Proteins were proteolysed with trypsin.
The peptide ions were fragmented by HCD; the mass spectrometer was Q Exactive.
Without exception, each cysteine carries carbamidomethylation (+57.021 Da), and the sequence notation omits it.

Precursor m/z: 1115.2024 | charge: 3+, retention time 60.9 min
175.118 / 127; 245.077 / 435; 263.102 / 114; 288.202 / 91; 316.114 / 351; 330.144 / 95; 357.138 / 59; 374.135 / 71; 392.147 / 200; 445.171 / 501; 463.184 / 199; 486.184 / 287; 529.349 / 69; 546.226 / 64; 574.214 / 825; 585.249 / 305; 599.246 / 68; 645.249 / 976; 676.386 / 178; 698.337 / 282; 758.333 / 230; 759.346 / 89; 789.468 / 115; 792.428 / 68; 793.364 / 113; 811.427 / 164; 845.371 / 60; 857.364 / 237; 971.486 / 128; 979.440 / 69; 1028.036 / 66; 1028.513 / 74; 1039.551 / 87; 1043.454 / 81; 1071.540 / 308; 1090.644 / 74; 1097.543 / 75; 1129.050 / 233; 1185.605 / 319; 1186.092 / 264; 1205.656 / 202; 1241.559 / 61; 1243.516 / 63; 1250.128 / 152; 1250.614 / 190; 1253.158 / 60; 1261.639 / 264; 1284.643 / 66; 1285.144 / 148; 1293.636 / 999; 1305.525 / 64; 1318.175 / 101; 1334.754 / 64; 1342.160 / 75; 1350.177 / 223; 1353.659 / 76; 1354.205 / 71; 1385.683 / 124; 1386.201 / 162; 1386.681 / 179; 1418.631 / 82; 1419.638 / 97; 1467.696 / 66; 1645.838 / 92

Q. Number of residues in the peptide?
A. It has 29 residues.

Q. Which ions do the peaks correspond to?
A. 175.12 (y_1 +R); 288.20 (y_2 +L); 529.35 (y_4 +QL); 676.39 (y_5 +M(+15.99)); 789.47 (y_6 +I); 1090.64 (y_9 +STL); 1205.66 (y_10 +D); 792.43 (y_13²⁺ +SYK); 971.49 (y_16²⁺ +NED); 1028.04 (y_17²⁺ +L); 1071.54 (y_18²⁺ +S); 1129.05 (y_19²⁺ +D); 1185.61 (y_20²⁺ +L); 1250.13 (y_21²⁺ +E); 1293.64 (y_22²⁺ +S); 1350.18 (y_23²⁺ +I); 1385.68 (y_24²⁺ +A); 330.14 (b_3 +(-17.03)-QAF); 445.17 (b_4 +D); 574.21 (b_5 +E); 645.25 (b_6 +A); 758.33 (b_7 +I); 845.37 (b_8 +S); 1261.64 (y_22-CH4SO²⁺); 1284.64 (y_22-H2O²⁺); 1285.14 (y_22-NH3²⁺); 1318.18 (y_23-CH4SO²⁺); 245.08 (internal-DE); 263.10 (internal-FD); 316.11 (internal-DEA); 374.14 (internal-FDE-H2O); 392.15 (internal-FDE); 463.18 (internal-AFDE)

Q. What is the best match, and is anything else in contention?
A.
- (-17.03)-QAFDEAISELDSLNEDSYKDSTLIM(+15.99)QLLR (0.99)

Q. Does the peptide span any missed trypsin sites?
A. Yes, 1: after K19.